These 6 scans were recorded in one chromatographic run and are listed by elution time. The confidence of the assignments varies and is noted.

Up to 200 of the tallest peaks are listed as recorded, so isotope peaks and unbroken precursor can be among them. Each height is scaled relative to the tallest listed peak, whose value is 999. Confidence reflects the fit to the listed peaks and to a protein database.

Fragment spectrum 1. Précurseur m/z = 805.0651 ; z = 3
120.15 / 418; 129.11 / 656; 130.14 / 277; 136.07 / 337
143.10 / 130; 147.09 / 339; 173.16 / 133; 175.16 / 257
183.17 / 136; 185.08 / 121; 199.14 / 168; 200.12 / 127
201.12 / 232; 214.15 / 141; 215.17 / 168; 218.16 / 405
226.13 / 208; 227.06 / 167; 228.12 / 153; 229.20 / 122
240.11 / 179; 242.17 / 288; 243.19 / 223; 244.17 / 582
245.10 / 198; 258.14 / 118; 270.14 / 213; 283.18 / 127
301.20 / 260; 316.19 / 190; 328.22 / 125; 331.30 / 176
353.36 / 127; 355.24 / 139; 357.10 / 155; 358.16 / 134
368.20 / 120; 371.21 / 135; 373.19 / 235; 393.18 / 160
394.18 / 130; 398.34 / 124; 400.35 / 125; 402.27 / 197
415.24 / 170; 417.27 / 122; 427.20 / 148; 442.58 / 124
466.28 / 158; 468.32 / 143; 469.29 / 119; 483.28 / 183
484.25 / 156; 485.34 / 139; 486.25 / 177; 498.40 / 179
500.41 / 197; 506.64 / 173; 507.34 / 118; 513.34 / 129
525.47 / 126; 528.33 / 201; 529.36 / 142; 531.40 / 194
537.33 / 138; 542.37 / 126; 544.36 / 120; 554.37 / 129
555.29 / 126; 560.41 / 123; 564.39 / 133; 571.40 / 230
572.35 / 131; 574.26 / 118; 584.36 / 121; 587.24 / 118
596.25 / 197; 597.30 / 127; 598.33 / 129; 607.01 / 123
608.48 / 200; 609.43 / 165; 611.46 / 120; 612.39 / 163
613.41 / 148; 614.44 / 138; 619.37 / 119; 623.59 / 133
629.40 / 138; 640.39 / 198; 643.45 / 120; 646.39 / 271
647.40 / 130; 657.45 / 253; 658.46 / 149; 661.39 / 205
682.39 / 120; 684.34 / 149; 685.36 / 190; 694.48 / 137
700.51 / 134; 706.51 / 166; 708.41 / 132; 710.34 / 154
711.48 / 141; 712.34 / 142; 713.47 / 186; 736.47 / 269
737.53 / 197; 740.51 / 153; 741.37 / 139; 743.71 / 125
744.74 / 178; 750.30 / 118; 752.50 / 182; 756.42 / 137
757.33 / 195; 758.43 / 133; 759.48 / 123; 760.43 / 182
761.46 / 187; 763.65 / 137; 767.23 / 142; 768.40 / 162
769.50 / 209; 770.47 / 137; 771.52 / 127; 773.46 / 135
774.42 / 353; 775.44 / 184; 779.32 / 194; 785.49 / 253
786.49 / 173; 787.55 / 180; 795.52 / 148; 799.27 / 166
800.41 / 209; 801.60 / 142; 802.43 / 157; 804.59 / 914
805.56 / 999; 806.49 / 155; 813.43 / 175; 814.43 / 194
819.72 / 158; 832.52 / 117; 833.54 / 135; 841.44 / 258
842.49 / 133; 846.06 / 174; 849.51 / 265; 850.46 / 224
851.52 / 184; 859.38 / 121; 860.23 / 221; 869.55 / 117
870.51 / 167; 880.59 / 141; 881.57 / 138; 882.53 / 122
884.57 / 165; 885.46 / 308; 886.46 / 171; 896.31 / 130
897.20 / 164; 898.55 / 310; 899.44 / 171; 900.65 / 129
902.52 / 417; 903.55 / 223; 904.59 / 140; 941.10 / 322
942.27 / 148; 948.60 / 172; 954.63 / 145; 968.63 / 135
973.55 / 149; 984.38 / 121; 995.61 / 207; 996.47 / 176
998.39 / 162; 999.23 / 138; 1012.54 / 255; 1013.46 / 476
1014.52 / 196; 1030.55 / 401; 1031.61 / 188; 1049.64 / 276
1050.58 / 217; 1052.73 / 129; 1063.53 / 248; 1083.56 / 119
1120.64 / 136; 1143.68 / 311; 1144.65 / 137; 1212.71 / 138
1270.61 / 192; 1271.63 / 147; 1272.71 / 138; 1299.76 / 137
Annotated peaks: 147.09 [y1 +K]; 218.16 [y2 +A]; 331.30 [y3 +I]; 402.27 [y4 +A]; 531.40 [y5 +E]; 646.39 [y6 +D]; 774.42 [y7 +Q]; 902.52 [y8 +Q]; 1030.55 [y9 +Q]; 1143.68 [y10 +L]; 173.16 [b1 +(+57.02)-D]; 301.20 [b2 +K]; 415.24 [b3 +N]; 528.33 [b4 +I]; 657.45 [b5 +E]; 785.49 [b6 +Q]; 898.55 [b7 +L]; 1012.54 [b8 +N]; 571.40 [b9 2+ +E]; 1270.61 [b10 +E]; 129.11 [y1-H2O]; 513.34 [y5-H2O]; 283.18 [b2-H2O]; 768.40 [b6-NH3]; 629.40 [y6-NH3 or a5]; 756.42 [b12 2+ or y7-H2O]; 647.40 [y6 isotope]; 775.44 [y7 isotope]; 899.44 [b7 isotope]; 903.55 [y8 isotope]; 1031.61 [y9 isotope]; 1144.65 [y10 isotope]; 1271.63 [b10 isotope]
Top candidate: (+57.02)-DKNIEQLNEELQQQDEAIAK [very weak] / D(+57.02)KNIEQLNEELQQQDEAIAK [very weak]
Positional isomers that this scan does not fully resolve.

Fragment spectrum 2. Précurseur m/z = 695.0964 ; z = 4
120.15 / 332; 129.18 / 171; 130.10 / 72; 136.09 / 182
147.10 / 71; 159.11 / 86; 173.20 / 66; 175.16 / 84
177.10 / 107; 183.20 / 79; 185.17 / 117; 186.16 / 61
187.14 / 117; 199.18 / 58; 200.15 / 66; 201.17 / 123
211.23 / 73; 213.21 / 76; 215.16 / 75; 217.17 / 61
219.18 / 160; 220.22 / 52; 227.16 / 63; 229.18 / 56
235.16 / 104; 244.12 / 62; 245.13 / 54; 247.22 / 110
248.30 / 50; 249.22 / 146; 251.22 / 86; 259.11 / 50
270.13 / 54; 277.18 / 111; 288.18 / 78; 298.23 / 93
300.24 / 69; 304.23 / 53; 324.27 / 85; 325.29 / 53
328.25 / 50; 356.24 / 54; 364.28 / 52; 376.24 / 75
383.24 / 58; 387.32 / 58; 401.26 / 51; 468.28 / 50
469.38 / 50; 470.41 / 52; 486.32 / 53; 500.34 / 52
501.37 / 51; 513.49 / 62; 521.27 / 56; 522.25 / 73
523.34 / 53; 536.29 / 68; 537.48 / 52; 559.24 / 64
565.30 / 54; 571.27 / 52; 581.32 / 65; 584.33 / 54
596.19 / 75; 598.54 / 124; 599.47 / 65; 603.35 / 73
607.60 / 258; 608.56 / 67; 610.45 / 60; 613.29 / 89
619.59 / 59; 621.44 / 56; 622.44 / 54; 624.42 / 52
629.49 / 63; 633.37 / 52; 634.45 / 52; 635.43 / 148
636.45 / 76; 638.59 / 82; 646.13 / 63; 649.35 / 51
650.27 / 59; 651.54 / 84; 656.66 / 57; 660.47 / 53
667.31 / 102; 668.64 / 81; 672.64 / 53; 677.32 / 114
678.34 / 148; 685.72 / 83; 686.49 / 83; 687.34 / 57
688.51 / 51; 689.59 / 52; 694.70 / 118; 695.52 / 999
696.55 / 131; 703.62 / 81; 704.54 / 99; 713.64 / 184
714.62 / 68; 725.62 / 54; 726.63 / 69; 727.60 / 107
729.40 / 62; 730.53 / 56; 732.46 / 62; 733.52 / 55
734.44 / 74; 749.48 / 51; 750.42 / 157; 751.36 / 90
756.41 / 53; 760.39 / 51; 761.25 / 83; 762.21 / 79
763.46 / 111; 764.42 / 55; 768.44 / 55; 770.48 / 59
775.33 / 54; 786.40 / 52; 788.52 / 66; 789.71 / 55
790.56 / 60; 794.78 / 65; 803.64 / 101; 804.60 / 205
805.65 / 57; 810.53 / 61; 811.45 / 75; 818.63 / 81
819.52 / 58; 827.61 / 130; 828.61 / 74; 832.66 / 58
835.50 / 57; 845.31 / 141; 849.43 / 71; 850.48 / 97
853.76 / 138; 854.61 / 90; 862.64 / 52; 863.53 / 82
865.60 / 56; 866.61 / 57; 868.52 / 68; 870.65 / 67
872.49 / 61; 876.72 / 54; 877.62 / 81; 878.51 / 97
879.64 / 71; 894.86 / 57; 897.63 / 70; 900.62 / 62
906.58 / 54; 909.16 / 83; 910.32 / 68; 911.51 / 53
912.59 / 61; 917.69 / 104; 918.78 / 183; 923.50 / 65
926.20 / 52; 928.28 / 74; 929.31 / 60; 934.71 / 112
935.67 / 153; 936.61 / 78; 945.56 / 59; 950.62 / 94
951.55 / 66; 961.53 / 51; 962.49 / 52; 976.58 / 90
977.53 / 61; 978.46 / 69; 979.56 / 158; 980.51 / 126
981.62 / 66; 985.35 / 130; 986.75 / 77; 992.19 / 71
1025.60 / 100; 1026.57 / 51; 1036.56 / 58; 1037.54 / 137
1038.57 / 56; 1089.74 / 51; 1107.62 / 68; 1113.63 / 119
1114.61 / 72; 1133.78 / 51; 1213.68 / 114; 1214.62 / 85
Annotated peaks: 175.16 [y1 +R]; 288.18 [y2 +I]; 678.34 [y5 +NEF]; 878.51 [y7 +SL]; 979.56 [y8 +T]; 1213.68 [y10 +PH]; 713.64 [y12 2+ +PD]; 770.48 [y13 2+ +N]; 827.61 [y14 2+ +N]; 934.71 [y16 2+ +DV]; 251.22 [b2 +LH]; 364.28 [b3 +I]; 536.29 [b5 +N(+0.98)G]; 635.43 [b6 +V]; 763.46 [b7 +Q]; 1025.60 [b9 +FD]; 677.32 [b12 2+ +VNN]; 725.62 [b13 2+ +P]; 950.62 [b17 2+]; 120.15 [Imm-F]; 636.45 [b6 isotope]; 764.42 [b7 isotope]; 879.64 [y7 isotope]; 980.51 [y8 isotope]; 1026.57 [b9 isotope]; 1214.62 [y10 isotope]
Top candidate: LHIN(+0.98)GVQFDVNNPDPHTSLNEFIR [strong]

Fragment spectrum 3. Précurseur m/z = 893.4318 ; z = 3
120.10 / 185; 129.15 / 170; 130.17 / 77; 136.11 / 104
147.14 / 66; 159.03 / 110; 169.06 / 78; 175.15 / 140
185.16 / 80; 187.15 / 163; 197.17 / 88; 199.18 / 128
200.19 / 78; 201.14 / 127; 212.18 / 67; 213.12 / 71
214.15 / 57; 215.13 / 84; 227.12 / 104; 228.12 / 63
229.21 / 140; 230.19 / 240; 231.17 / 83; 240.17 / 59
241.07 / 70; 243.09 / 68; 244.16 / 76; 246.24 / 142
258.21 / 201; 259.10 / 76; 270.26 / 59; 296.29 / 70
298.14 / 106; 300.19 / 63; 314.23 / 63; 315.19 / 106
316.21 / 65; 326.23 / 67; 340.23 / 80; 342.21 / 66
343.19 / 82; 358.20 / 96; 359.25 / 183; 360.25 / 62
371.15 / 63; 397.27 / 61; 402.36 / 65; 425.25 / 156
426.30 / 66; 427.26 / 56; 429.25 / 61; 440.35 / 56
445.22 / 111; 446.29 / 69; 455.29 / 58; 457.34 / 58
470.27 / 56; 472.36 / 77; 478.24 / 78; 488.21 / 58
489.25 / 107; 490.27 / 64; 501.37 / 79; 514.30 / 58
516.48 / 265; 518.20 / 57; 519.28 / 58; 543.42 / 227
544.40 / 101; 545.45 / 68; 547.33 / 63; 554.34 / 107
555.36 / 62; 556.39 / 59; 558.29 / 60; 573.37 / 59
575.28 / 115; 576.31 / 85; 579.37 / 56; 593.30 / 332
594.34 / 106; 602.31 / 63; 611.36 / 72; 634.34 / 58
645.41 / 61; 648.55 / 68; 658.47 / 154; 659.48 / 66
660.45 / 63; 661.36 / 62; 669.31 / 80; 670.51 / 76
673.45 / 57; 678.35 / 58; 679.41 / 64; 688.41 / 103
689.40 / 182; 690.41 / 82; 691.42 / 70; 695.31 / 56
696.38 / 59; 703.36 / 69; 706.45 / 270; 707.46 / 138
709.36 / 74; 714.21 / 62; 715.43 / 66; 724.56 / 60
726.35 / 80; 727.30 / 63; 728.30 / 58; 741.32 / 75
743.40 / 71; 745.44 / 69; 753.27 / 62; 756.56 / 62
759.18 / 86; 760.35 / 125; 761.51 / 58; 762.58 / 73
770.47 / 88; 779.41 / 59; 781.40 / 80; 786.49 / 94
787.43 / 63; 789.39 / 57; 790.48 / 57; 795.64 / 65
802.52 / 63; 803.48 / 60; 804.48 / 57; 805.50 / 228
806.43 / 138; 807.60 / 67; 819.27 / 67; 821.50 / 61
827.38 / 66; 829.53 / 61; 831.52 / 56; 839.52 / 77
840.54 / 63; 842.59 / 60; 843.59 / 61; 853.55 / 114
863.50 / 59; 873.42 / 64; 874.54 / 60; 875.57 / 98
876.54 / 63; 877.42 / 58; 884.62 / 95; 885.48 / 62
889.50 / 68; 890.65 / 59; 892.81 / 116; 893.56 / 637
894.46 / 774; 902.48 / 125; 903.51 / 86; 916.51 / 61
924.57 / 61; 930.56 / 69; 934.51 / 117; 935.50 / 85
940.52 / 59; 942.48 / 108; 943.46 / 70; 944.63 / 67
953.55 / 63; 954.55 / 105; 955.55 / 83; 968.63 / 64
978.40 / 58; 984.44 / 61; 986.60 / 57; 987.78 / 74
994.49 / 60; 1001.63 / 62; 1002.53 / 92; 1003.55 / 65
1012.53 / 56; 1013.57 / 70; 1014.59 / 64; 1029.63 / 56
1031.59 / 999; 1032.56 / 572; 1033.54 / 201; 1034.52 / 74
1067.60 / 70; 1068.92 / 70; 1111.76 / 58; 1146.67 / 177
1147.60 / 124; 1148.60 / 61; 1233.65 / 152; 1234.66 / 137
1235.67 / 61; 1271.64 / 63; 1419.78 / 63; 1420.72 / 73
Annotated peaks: 175.15 [y1 +R]; 246.24 [y2 +A]; 359.25 [y3 +I]; 472.36 [y4 +I]; 543.42 [y5 +A]; 658.47 [y6 +D]; 805.50 [y7 +F]; 934.51 [y8 +E]; 1031.59 [y9 +P]; 516.48 [y9 2+]; 1146.67 [y10 +D]; 1233.65 [y11 +S]; 1419.78 [y13 +GE]; 258.21 [b2 +(+57.02)-SL]; 315.19 [b3 +G]; 478.24 [b4 +Y]; 593.30 [b5 +D]; 706.45 [b6 +L]; 902.48 [b8 +PV]; 1001.63 [b9 +V]; 229.21 [y2-NH3]; 916.51 [y8-H2O]; 1013.57 [y9-H2O]; 575.28 [b5-H2O]; 688.41 [b6-H2O]; 230.19 [a2]; 120.10 [Imm-F]; 136.11 [Imm-Y]; 360.25 [y3 isotope]; 544.40 [y5 isotope]; 594.34 [b5 isotope]; 659.48 [y6 isotope]; 707.46 [b6 isotope]; 806.43 [y7 isotope]; 903.51 [b8 isotope]; 935.50 [y8 isotope]; 1032.56 [y9 isotope]; 1147.60 [y10 isotope]; 1234.66 [y11 isotope]
Top candidate: (+57.02)-SLGYDLPVVEEGESDPEFDAIIAR [weak]

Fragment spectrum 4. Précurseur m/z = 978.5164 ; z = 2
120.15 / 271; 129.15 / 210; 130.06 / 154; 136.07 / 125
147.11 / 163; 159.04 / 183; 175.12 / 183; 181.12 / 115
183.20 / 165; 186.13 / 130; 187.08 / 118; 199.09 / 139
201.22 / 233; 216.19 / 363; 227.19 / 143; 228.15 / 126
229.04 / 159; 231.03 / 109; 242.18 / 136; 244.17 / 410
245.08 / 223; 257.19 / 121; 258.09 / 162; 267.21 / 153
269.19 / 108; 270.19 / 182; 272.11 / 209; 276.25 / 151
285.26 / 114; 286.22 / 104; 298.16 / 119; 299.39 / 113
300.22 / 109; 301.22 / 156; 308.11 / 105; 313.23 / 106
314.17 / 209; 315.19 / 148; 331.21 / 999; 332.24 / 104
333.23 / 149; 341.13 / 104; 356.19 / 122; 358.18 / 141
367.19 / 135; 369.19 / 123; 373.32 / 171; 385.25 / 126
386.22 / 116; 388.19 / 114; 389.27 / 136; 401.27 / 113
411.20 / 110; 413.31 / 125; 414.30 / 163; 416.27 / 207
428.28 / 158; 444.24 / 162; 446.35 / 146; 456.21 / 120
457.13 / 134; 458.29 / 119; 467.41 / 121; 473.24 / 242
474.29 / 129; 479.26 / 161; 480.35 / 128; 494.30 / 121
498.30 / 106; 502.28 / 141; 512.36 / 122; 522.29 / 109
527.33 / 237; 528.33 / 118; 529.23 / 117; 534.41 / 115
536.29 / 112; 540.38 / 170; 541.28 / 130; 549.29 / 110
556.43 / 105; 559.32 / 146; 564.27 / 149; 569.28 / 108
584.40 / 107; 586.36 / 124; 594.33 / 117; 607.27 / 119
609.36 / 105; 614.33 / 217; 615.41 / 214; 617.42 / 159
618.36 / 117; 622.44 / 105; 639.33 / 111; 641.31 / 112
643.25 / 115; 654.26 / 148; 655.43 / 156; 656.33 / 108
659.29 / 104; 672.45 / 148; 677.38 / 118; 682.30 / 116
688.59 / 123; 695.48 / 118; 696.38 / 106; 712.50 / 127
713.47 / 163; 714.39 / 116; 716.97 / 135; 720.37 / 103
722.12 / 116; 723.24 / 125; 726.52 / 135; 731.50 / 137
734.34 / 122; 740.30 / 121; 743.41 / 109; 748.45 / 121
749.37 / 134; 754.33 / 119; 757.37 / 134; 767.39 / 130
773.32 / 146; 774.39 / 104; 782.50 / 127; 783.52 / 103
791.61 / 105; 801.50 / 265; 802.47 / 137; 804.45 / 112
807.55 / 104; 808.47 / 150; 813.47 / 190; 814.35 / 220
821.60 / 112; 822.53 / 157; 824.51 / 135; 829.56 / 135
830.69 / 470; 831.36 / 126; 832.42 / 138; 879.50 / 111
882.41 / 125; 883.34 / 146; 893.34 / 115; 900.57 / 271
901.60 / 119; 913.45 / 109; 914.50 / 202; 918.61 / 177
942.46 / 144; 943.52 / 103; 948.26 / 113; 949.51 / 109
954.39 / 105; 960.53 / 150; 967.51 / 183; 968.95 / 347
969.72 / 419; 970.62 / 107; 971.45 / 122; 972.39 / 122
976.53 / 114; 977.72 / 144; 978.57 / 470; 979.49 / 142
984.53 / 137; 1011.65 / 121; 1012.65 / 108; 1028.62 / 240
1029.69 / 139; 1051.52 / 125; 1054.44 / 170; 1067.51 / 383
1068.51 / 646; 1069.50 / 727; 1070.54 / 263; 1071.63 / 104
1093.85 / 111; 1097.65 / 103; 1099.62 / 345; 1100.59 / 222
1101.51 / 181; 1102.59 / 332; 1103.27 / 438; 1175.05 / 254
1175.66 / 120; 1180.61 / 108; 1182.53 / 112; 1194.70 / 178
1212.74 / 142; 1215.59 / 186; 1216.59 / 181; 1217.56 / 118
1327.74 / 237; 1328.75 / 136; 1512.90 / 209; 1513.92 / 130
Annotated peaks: 147.11 [y1 +K]; 276.25 [y2 +E]; 389.27 [y3 +I]; 502.28 [y4 +L]; 615.41 [y5 +L]; 801.50 [y6 +E(+57.02)]; 900.57 [y7 +V]; 1028.62 [y8 +Q]; 1099.62 [y9 +A]; 1212.74 [y10 +L]; 1327.74 [y11 +D]; 1512.90 [y13 +GQ]; 216.19 [b2 +SQ]; 331.21 [b3 +D]; 444.24 [b4 +I]; 129.15 [y1-H2O]; 199.09 [b2-NH3]; 314.17 [b3-NH3]; 416.27 [a4]; 473.24 [a5]; 969.72 [precursor-H2O 2+]; 802.47 [y6 isotope]; 901.60 [y7 isotope]; 1029.69 [y8 isotope]; 1100.59 [y9 isotope]; 1328.75 [y11 isotope]; 1513.92 [y13 isotope]
Top candidate: SQDIGQDLAQVE(+57.02)LLIEK [weak] / SQDIGQDLAQVELLIE(+57.02)K [very weak]
Positional isomers that this scan does not fully resolve.

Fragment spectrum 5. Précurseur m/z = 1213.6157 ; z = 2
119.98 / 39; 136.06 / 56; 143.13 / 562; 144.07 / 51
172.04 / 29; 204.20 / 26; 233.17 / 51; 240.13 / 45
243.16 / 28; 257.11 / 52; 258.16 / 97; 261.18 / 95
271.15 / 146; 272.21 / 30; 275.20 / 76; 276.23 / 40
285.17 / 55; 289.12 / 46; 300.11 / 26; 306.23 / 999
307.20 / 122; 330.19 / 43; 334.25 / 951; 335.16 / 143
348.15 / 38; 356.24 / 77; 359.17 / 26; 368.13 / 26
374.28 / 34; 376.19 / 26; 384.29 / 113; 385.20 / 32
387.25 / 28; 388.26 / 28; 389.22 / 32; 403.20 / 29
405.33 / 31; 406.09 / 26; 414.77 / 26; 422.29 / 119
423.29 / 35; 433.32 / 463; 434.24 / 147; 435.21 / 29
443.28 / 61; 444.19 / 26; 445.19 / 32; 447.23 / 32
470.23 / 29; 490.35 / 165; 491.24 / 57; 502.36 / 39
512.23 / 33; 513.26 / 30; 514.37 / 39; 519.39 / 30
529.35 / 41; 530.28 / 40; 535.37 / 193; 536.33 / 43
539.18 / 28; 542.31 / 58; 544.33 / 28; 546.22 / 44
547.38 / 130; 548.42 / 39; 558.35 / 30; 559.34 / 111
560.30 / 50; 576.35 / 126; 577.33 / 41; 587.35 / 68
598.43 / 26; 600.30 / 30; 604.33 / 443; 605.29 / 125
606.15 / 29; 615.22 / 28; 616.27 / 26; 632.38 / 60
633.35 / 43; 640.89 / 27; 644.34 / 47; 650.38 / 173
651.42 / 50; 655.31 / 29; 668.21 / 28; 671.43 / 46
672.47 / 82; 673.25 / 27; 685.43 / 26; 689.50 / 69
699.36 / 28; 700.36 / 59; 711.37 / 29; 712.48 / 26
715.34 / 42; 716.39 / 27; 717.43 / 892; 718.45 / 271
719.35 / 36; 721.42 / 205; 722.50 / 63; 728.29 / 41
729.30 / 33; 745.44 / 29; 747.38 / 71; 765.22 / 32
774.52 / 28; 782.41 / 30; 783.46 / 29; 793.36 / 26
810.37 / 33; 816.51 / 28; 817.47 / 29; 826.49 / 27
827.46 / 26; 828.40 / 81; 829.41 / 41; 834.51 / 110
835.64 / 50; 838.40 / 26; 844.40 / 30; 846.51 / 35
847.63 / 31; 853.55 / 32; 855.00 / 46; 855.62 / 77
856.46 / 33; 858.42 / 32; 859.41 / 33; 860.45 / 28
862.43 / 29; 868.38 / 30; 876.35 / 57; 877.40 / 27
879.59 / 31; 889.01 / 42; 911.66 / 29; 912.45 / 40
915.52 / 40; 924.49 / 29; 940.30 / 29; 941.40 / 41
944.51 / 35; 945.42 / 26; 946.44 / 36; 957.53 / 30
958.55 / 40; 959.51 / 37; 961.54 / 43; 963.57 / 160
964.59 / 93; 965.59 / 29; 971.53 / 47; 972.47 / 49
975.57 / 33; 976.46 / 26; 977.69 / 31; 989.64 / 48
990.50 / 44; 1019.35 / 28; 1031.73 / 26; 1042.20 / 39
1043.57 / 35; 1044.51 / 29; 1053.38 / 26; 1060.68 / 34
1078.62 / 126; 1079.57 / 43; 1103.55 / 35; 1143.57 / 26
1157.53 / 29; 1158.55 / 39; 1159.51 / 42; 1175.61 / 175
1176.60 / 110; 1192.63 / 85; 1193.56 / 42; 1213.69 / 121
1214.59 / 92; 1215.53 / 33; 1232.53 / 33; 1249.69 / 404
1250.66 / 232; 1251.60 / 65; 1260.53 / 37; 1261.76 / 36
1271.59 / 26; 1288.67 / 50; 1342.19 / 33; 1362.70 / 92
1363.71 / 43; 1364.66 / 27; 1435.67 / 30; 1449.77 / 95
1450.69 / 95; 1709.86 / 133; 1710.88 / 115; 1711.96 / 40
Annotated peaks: 275.20 [y2 +QK]; 422.29 [y3 +F]; 535.37 [y4 +L]; 650.38 [y5 +D]; 721.42 [y6 +A]; 834.51 [y7 +L]; 963.57 [y8 +E]; 1078.62 [y9 +D]; 1192.63 [y10 +N]; 1249.69 [y11 +G]; 1362.70 [y12 +I]; 1449.77 [y13 +S]; 1709.86 [y15 +PY]; 334.25 [b2 +(+57.02)-IY]; 433.32 [b3 +V]; 490.35 [b4 +G]; 604.33 [b5 +N]; 717.43 [b6 +L]; 258.16 [y2-NH3]; 632.38 [y5-H2O]; 816.51 [y7-H2O]; 817.47 [y7-NH3]; 1175.61 [y10-NH3]; 587.35 [b5-NH3]; 699.36 [b6-H2O]; 700.36 [b6-NH3]; 143.13 [a1]; 306.23 [a2]; 576.35 [a5]; 689.50 [a6]; 136.06 [Imm-Y]; 423.29 [y3 isotope]; 434.24 [b3 isotope]; 491.24 [b4 isotope]; 536.33 [y4 isotope]; 605.29 [b5 isotope]; 651.42 [y5 isotope]; 718.45 [b6 isotope]; 722.50 [y6 isotope]; 835.64 [y7 isotope]; 964.59 [y8 isotope]; 1079.57 [y9 isotope]; 1176.60 [y10-NH3 isotope]; 1193.56 [y10 isotope]; 1250.66 [y11 isotope]; 1363.71 [y12 isotope]; 1450.69 [y13 isotope]; 1710.88 [y15 isotope]
Top candidate: (+57.02)-IYVGNLPYSIGNDELADLFQK [moderate]

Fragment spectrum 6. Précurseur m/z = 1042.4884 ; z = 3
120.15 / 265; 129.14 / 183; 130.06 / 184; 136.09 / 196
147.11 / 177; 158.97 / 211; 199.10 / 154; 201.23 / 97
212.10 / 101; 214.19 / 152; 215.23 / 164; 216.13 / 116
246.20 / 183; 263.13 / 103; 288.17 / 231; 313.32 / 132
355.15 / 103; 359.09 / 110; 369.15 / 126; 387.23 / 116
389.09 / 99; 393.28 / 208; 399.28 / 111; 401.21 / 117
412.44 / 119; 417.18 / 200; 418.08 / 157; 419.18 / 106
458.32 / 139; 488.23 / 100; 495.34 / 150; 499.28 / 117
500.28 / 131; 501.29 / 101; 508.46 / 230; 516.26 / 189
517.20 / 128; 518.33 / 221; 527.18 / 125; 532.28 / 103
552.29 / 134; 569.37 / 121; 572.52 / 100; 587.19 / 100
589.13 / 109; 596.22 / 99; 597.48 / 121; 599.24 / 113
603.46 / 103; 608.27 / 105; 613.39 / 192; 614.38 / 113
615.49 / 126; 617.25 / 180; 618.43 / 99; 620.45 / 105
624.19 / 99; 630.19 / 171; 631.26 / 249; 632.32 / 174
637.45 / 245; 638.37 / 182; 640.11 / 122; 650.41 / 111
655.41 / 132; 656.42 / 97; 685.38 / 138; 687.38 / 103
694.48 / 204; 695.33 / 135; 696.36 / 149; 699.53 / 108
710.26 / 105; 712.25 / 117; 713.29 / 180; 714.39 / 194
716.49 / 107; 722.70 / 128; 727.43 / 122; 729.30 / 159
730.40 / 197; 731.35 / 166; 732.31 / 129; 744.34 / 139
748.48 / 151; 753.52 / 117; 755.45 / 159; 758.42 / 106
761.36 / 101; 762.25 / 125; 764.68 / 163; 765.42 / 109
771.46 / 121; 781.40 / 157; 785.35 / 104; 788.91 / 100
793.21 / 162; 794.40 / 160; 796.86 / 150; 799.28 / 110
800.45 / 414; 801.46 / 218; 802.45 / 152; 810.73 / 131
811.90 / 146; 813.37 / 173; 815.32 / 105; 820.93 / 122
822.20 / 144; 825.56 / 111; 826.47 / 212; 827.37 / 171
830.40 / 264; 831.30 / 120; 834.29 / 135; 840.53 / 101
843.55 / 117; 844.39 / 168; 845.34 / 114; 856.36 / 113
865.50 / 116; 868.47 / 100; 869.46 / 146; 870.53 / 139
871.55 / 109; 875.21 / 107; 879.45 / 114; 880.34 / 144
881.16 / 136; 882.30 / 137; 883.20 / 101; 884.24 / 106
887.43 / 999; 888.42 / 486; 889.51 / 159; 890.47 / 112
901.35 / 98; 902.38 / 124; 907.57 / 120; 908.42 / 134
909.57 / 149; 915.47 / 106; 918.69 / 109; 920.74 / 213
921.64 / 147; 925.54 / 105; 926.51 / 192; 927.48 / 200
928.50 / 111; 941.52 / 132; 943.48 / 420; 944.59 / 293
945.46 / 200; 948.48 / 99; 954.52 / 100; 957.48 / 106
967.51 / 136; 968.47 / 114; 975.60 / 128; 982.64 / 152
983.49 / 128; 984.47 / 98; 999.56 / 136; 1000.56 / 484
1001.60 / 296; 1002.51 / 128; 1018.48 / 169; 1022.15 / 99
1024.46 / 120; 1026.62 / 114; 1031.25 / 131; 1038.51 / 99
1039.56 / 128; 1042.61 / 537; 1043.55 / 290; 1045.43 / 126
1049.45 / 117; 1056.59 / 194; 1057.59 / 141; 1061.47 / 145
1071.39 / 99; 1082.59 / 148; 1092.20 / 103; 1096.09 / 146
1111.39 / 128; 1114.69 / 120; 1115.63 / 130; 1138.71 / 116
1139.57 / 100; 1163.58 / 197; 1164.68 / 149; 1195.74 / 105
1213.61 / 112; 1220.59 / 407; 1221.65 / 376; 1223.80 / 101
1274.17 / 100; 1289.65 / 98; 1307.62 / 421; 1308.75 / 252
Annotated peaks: 147.11 [y1 +K]; 246.20 [y2 +V]; 393.28 [y3 +F]; 637.45 [y5 +ED]; 800.45 [y6 +Y]; 887.43 [y7 +S]; 1000.56 [y8 +I]; 1163.58 [y9 +Y]; 1220.59 [y10 +G]; 1307.62 [y11 +S]; 1092.20 [y19 2+]; 215.23 [b2 +LT]; 631.26 [b5 +DDE(+57.02)]; 730.40 [b6 +V]; 844.39 [b7 +N]; 943.48 [b8 +V]; 1056.59 [b9 +L]; 1038.51 [b9-H2O]; 120.15 [Imm-F]; 136.09 [Imm-Y]; 801.46 [y6 isotope]; 845.34 [b7 isotope]; 888.42 [y7 isotope]; 944.59 [b8 isotope]; 1001.60 [y8 isotope]; 1057.59 [b9 isotope]; 1164.68 [y9 isotope]; 1221.65 [y10 isotope]; 1308.75 [y11 isotope]
Top candidate: LTDDE(+57.02)VNVLFGTVDDQSGYISYEDFVK [very weak] / LTDD(+57.02)EVNVLFGTVDDQSGYISYEDFVK [very weak] / LTD(+57.02)DEVNVLFGTVDDQSGYISYEDFVK [very weak] / (+57.02)-LTDDEVNVLFGTVDDQSGYISYEDFVK [very weak]
Positional isomers that this scan does not fully resolve.

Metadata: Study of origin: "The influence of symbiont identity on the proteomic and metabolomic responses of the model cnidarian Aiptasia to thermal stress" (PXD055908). Organism(s): Exaiptasia diaphana. Host fraction separated from symbionts by centrifugation, freeze-dried; proteins from metabolite-extraction pellet by filter-aided prep (SDC, reduction, alkylation, trypsin), C18 desalting; nanoLC C18 gradient, Orbitrap Fusion Lumos DDA top-20 HCD, ion-trap MS2. Experimental condition: material: host tissue fraction (symbionts removed). Proteins were digested with trypsin. Instrument: Orbitrap Fusion Lumos, HCD. Fragment tolerance: 0.5 m/z.